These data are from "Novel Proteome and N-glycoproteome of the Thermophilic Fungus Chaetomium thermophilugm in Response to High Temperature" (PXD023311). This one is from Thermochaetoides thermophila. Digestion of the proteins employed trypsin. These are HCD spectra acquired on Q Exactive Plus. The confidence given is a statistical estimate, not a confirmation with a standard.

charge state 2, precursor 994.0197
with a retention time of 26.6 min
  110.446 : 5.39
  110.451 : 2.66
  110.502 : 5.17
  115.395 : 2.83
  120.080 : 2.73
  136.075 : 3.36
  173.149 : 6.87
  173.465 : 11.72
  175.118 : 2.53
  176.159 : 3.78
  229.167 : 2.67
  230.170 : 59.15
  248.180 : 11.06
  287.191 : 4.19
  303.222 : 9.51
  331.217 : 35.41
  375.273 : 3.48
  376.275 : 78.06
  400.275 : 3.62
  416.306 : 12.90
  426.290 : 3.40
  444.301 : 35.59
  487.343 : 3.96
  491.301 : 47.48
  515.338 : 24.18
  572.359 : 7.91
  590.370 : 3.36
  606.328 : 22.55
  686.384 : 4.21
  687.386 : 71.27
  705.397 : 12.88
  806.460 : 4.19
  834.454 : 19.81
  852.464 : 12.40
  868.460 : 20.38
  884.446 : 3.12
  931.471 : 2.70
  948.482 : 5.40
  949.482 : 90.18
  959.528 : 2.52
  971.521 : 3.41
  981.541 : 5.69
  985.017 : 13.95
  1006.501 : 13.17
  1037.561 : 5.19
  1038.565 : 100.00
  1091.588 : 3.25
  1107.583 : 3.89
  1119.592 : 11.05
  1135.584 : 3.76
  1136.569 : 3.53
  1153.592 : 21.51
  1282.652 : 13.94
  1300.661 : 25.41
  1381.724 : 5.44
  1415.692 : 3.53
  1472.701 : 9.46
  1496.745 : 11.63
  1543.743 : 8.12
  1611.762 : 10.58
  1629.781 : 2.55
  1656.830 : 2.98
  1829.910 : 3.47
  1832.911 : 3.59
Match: (tmt)-TIAGDFN(deam)GIYVDDK(tmt), 99%
PTMs: a TMT 6/10/11-plex tag on the N-terminus, deamidation on N7 and a TMT 6/10/11-plex tag on K14
Calculated monoisotopic mass: 1986.0352 Da
Protein's organism: Chaetomium thermophilum
Identified fragments: 120.08 is imm(F), 136.08 is imm(Y), 230.17 is cleaved tag, 303.22 is a(1), 331.22 is b(1), 376.28 is y(1), 416.31 is a(2), 426.29 is b(2)-H2O, 444.30 is b(2), 487.34 is a(3), 491.30 is y(2), 515.34 is b(3), 572.36 is b(4), 606.33 is y(3), 687.39 is b(5), 705.40 is y(4), 806.46 is a(6), 834.45 is b(6), 868.46 is y(5), 931.47 is b(7)-H2O, 949.48 is b(7), 981.54 is y(6), 985.02 is parent-H2O²⁺, 1006.50 is b(8), 1038.57 is y(7), 1091.59 is a(9), 1119.59 is b(9), 1135.58 is y(8)-H2O, 1136.57 is y(8)-NH3, 1153.59 is y(8), 1282.65 is b(10), 1300.66 is y(9), 1381.72 is b(11), 1415.69 is y(10), 1472.70 is y(11), 1496.75 is b(12), 1543.74 is y(12), 1611.76 is b(13), 1656.83 is y(13)